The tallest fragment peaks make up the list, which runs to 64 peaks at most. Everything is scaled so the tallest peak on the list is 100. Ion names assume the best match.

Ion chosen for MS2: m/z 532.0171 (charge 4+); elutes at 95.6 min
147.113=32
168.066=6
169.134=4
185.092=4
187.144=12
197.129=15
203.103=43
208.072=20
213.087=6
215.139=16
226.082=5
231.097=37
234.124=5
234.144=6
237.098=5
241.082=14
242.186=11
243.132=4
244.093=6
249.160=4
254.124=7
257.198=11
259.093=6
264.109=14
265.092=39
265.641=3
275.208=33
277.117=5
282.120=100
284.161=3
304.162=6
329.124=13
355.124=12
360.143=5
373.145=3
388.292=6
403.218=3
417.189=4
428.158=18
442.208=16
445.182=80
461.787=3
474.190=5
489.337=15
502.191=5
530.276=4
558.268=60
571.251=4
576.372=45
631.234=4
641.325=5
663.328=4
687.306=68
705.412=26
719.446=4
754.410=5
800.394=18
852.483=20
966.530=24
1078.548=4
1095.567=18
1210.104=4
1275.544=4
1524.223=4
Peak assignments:
147.113  y1
187.144  int. LT-CO
197.129  int. LT-H2O
203.103  int. TE-CO
213.087  int. TE-H2O
215.139  int. LT
226.082  int. EN-H2O
231.097  int. TE
241.082  int. EE-H2O
242.186  int. IK
243.132  int. IE
244.093  int. EN
254.124  a2
257.198  y2-H2O
259.093  int. EE
264.109  b2-H2O
275.208  y2
277.117  int. FE
282.120  b2
360.143  int. TEE
388.292  y3
417.189  a3
445.182  b3
489.337  y4
530.276  a4
558.268  b4
576.372  y5
663.328  y11++
687.306  b5
705.412  y6
800.394  b6
852.483  y7
966.530  y8
1078.548  y9-NH3
1095.567  y9
Best match: (+57.02)-SHYIELTEENFESTIKK (prob. 65%) / SH(+57.02)YIELTEENFESTIKK (prob. 5%)
The site of the modification is ambiguous.

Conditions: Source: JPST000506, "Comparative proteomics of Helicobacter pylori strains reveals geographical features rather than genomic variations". Experimental condition: organism: Helicobacter pylori. Digestion was done with trypsin.